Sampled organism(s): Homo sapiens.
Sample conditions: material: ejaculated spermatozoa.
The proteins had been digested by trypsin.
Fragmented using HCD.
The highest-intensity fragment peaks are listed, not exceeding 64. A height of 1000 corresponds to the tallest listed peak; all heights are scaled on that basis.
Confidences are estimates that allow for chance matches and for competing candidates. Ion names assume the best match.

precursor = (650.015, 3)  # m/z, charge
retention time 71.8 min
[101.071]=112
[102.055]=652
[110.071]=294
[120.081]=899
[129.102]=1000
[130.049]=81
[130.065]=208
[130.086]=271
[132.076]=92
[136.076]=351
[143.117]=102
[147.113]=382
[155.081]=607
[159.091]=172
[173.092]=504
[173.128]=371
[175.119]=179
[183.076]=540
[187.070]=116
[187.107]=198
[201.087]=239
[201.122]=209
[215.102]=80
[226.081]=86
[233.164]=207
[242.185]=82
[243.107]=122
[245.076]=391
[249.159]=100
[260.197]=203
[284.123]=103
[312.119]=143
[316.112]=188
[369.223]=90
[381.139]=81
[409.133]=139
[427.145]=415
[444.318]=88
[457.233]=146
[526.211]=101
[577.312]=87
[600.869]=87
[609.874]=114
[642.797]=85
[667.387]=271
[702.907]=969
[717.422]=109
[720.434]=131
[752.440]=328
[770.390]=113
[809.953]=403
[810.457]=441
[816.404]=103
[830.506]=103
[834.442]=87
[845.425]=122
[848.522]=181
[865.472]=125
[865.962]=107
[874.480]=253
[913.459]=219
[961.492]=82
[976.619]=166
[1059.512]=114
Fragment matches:
147.113 y1 +K
260.197 y2 +I
444.318 y4 +AL
720.434 y6 +FE
848.522 y7 +K
976.619 y8 +K
609.874 y10++ +EI
667.387 y11++ +D
702.907 y12++ +A
752.440 y13++ +V
809.953 y14++ +D
874.480 y15++ +E
201.087 b2 +EA
129.102 y1-H2O
130.086 y1-NH3
242.185 y2-H2O
830.506 y7-H2O
600.869 y10-H2O++
865.472 y15-H2O++
865.962 y15-NH3++
183.076 b2-H2O
312.119 b3-H2O
427.145 b4-H2O
526.211 b5-H2O
102.055 a1
173.092 a2
187.070 int AD
187.107 int DV-CO
215.102 int DV
245.076 int ED
316.112 int AED
120.081 imm F
810.457 y14++ M+1
First choice: EAEDVADEIKKFEALIK
Match confidence: 99%
Molecular formula: C87H142N20O30
Cleavages seen: 12 of 16
Order not fixed by the main ion series: E1-A2, E8-I9, F12-E13, A14-L15